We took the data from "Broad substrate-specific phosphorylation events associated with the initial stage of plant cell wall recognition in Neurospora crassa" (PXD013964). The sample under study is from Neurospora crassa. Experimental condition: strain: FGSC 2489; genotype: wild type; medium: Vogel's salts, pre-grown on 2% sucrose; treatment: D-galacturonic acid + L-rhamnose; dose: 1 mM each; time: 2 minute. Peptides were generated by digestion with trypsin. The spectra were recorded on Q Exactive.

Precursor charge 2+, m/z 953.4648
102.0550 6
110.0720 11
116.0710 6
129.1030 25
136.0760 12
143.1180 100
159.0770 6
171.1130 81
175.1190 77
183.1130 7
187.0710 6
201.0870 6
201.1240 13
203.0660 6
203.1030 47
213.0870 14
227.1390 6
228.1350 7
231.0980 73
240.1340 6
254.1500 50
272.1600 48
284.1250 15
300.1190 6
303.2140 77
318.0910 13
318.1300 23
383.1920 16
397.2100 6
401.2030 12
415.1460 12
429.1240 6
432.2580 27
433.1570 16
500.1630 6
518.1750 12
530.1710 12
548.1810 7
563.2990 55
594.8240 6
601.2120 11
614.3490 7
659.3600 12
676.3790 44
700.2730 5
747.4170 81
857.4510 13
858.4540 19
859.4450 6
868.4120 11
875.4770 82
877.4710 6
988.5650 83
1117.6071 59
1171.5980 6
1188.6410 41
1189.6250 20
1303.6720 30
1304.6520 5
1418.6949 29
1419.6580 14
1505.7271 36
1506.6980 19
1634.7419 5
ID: AVTESDDAELQALMEKR, very high, 99%
Elemental formula: C78H132N22O31S | Calculated monoisotopic mass: 1904.9150 Da | Share of listed intensity explained: 83% | Backbone bonds with an ion: 15 of 16 | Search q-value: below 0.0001 | Source protein: Eukaryotic translation initiation factor 2 subunit alpha (NCU08277, Q7S8J0) | Observed mass: 1904.915 Da | Stretches of unproven order: A1-V2
Fragment matches:
175.1190	y1+
303.2140	y2+
432.2580	y3+
563.2990	y4+
676.3790	y5+
747.4170	y6+
875.4770	y7+
988.5650	y8+
1117.6071	y9+
1188.6410	y10+
594.8240	y10++
1303.6720	y11+
1418.6949	y12+
1505.7271	y13+
868.4120	y15++
171.1130	b2+
272.1600	b3+
401.2030	b4+
659.3600	y5-NH3+
858.4540	y7-NH3+
254.1500	b3-H2O+
383.1920	b4-H2O+
700.2730	b7-H2O+
143.1180	a2+
159.0770	int(DA-CO)
183.1130	int(VT-H2O)
187.0710	int(DA)
201.0870	int(AE)
201.1240	int(VT)
203.0660	int(SD)
203.1030	int(TE-CO)
213.0870	int(TE-H2O)
231.0980	int(TE)
300.1190	int(TES-H2O)
318.0910	int(SDD)
318.1300	int(TES)
433.1570	int(TESD)
102.0550	E immonium